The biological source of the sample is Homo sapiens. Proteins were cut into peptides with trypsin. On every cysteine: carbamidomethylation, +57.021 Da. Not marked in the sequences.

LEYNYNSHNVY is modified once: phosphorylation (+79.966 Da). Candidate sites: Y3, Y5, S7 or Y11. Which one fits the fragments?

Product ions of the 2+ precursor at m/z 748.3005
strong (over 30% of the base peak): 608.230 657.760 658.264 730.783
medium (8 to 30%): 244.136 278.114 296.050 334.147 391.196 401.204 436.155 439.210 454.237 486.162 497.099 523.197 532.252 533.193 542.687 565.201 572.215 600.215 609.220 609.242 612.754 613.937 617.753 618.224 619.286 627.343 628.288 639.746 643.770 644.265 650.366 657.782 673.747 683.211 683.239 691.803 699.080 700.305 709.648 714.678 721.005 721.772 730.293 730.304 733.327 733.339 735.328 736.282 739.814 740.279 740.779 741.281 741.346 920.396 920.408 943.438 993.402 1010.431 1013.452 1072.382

The observation of b3 at 486.162, b4 at 600.215 and y8 at 1010.431 is consistent with Y3 and inconsistent with Y5. Agreement with b4 at 600.215, y5 at 619.286 and y8 at 1010.431 is found for Y3 but not for S7. There is a fit between b9 2+ at 608.230, y5 at 619.286 and b10 2+ at 657.760 and Y3, and none between b9 2+ at 608.230, y5 at 619.286 and b10 2+ at 657.760 and Y11. Site = Y3; peptide = LEY(ph)NYNSHNVY.

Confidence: very high, 99%
Annotated peaks: 658.264 (b10 2+ isotope), 657.760 (b10 2+), 608.230 (b9 2+), 619.286 (y5), 600.215 (b4), 618.224 (y9-H2O 2+), 683.239 (y10-NH3 2+), 542.687 (b8-NH3 2+), 572.215 (a4), 532.252 (y4), 1010.431 (y8), 486.162 (b3), 733.327 (y6), 993.402 (y8-NH3)